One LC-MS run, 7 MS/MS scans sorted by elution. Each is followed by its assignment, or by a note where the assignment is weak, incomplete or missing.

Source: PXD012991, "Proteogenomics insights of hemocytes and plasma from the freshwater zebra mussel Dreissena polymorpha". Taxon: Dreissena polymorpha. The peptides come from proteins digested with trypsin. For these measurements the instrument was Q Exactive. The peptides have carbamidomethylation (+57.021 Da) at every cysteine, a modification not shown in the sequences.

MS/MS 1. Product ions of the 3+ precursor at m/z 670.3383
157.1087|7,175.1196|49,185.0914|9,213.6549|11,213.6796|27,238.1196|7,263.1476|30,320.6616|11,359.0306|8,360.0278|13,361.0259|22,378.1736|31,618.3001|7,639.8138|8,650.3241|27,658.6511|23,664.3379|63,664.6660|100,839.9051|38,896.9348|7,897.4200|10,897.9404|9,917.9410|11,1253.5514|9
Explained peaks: none made
Putative peptide: no reliable match

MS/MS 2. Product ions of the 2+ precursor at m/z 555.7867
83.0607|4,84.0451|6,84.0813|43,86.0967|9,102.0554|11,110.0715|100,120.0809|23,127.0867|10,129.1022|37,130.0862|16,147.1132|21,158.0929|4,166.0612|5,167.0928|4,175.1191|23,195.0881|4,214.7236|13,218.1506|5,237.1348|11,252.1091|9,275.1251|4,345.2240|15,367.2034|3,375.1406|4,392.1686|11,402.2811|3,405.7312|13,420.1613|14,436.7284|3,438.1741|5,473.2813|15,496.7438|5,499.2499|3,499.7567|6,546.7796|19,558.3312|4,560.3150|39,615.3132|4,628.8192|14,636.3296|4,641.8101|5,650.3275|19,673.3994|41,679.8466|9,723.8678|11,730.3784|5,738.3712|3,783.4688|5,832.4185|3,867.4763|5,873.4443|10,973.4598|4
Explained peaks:
175.1191,y(1) +R
473.2813,y(4) +GQL
560.3150,y(5) +S
673.3994,y(6) +L
405.7312,y(7)++ +H
867.4763,y(8) +G
438.1741,b(4)
158.0929,y(1)-NH3
420.1613,b(4)-H2O
102.0554,a(1)
546.7796,parent-H2O++
167.0928,int GH-CO
195.0881,int GH
84.0451,immonium E-H2O
86.0967,immonium L/I
110.0715,immonium H
Putative peptide: ENGHLSGQLR
Confidence: 0.95
Runners-up: none
Modified residues: none; Molecular formula: C45H75N17O16; Explained intensity: 47%; Organism: Dreissena polymorpha

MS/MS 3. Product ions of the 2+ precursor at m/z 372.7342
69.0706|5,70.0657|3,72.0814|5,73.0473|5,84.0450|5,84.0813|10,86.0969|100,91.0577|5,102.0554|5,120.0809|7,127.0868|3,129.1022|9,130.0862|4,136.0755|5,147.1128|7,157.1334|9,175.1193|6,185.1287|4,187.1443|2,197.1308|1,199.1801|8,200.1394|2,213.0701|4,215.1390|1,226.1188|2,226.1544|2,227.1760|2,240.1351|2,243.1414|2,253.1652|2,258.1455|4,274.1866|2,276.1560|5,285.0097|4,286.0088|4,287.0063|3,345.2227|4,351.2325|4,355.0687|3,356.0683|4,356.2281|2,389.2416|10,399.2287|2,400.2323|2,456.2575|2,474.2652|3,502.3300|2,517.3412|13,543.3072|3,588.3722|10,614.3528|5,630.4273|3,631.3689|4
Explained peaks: none made
Putative peptide: unidentified

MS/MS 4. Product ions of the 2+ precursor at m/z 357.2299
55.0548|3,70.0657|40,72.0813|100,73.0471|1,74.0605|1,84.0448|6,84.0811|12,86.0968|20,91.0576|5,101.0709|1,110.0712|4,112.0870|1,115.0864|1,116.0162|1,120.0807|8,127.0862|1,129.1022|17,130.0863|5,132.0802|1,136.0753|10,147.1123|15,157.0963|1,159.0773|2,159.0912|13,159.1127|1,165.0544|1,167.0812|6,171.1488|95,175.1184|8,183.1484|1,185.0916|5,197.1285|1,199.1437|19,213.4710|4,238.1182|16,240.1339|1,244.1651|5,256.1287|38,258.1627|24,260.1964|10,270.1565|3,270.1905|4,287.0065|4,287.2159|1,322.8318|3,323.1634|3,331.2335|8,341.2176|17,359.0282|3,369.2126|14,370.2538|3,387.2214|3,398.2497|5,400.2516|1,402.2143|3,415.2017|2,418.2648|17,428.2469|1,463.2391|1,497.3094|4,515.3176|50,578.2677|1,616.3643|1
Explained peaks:
147.1123,y(1) +K
260.1964,y(2) +L
331.2335,y(3) +A
418.2648,y(4) +S
515.3176,y(5) +P
258.1627,y(5)++
199.1437,b(2) +VV
129.1022,y(1)-H2O
130.0863,y(1)-NH3
400.2516,y(4)-H2O
497.3094,y(5)-H2O
171.1488,a(2)
157.0963,int PS-CO
159.0773,int SA
167.0812,int PS-H2O
185.0916,int PS
197.1285,int VP
238.1182,int PSA-H2O
256.1287,int PSA
369.2126,int PSAL
70.0657,immonium P
72.0813,immonium V
84.0811,immonium K-NH3
86.0968,immonium L/I
Putative peptide: VVPSALK
Confidence: 0.85
Runners-up: none
Modified residues: none; Molecular formula: C33H60N8O9; Explained intensity: 79%; Organism: Dreissena polymorpha

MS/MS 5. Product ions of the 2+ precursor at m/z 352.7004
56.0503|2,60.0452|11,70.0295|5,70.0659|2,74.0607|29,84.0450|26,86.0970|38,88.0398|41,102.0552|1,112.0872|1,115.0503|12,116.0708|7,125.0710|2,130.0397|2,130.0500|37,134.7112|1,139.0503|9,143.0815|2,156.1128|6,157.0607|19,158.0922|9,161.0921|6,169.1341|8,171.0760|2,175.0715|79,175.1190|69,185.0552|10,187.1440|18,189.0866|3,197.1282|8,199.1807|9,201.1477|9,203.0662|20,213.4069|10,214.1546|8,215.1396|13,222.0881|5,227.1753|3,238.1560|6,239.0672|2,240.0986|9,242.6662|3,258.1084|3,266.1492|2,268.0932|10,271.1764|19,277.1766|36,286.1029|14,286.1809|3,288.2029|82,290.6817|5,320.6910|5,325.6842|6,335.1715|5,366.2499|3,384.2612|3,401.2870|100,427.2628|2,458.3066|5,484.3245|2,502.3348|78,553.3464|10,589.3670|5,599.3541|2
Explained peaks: none made
Putative peptide: no reliable match

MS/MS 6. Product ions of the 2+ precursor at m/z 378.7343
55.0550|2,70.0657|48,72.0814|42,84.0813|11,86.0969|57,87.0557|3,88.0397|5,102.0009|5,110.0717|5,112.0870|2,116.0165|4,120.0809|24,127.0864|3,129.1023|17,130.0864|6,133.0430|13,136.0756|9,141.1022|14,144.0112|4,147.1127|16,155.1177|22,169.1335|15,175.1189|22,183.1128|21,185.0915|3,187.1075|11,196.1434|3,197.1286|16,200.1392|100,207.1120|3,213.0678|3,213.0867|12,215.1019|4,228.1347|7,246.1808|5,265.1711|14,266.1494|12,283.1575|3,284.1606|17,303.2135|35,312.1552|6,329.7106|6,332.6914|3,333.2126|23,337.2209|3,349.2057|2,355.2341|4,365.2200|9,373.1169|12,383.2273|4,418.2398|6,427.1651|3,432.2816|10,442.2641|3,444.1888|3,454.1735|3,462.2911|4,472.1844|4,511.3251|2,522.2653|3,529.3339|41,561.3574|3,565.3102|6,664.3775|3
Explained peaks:
147.1127,y(1) +K
246.1808,y(2) +V
333.2126,y(3) +S
432.2816,y(4) +V
529.3339,y(5) +P
265.1711,y(5)++
228.1347,b(2) +NI
129.1023,y(1)-H2O
130.0864,y(1)-NH3
511.3251,y(5)-H2O
87.0557,a(1)
200.1392,a(2)
169.1335,int PV-CO
187.1075,int VS
197.1286,int PV
266.1494,int PVS-H2O
284.1606,int PVS
383.2273,int PVSV
70.0657,immonium P
72.0814,immonium V
84.0813,immonium K-NH3
86.0969,immonium L/I
Putative peptide: NIPVSVK
Confidence: 0.85
Runners-up: none
Modified residues: none; Molecular formula: C34H61N9O10; Explained intensity: 61%; Organism: Dreissena polymorpha
Likely co-fragmented peptide: CPDVVFDKR [z=3] - y(1) 175.1189, y(2) 303.2135, b(3) 373.1169, y(3) 418.2398, b(4) 472.1844, y(4) 565.3102, y(5) 664.3775

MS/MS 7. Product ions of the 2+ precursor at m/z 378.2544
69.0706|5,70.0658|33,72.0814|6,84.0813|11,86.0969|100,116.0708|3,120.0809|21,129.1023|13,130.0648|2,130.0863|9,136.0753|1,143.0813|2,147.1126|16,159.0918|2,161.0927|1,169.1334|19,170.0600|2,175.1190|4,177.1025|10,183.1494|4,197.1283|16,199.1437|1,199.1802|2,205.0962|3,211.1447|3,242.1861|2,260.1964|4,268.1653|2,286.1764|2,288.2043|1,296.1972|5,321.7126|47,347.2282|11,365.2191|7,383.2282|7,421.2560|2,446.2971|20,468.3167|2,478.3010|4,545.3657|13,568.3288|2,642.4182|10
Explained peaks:
147.1126,y(1) +K
260.1964,y(2) +I
347.2282,y(3) +S
446.2971,y(4) +V
545.3657,y(5) +V
642.4182,y(6) +P
321.7126,y(6)++
211.1447,b(2) +IP
129.1023,y(1)-H2O
130.0863,y(1)-NH3
242.1861,y(2)-H2O
478.3010,b(5)-H2O
183.1494,a(2)
169.1334,int PV-CO
197.1283,int PV
199.1437,int VV
268.1653,int VVS-H2O
286.1764,int VVS
296.1972,int PVV
383.2282,int PVVS
70.0658,immonium P
72.0814,immonium V
84.0813,immonium K-NH3
86.0969,immonium L/I
Putative peptide: IPVVSIK
Confidence: 0.98
Runners-up: none
Modified residues: none; Molecular formula: C36H66N8O9; Explained intensity: 83%; Organism: Dreissena polymorpha